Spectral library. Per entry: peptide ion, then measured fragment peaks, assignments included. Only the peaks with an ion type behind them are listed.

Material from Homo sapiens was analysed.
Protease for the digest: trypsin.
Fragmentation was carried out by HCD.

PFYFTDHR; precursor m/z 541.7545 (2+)
110.07 123 immonium H
120.08 459 immonium F
136.08 315 immonium Y
158.09 38 y1-NH3
175.12 334 y1
217.13 937 a2
218.13 77 a2 M+1
245.13 559 b2
283.14 117 internal FY-CO
294.17 59 y2-H2O
295.15 39 y2-NH3
311.14 62 internal FY
312.18 999 y2
408.19 96 b3
493.23 27 y7²⁺
528.25 134 y4
657.31 33 y5-H2O
675.32 329 y5
820.37 61 y6-H2O
821.36 77 y6-NH3
838.38 783 y6
967.43 28 y7-H2O
985.45 428 y7
Assignment confidence: 0.99

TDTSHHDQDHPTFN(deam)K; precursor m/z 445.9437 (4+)
101.07 64 immonium Q
110.07 999 immonium H
120.08 81 immonium F
129.10 402 y1-H2O
130.09 335 y1-NH3
147.11 504 y1
171.11 66 internal PT-CO
189.09 372 a2
199.07 80 b2-H2O
199.11 93 internal PT
217.08 268 b2
225.10 113 internal SH
244.13 72 y2-H2O
245.11 47 y2-NH3
253.09 88 internal HD
262.14 286 y2
304.16 275 y5²⁺
372.69 51 y6²⁺
409.21 143 y3
459.54 130 y11³⁺
461.20 151 internal PTFN(deam)
485.22 51 y8-H2O²⁺
488.55 60 y12³⁺
496.18 81 internal HDQD
510.26 142 y4
519.20 47 b9²⁺
522.23 168 y13³⁺
560.57 196 y14³⁺
607.31 349 y5
611.27 57 y10-H2O²⁺
620.28 231 y10²⁺
627.75 56 b11-NH3²⁺
1037.39 48 b9
Assignment confidence: 0.99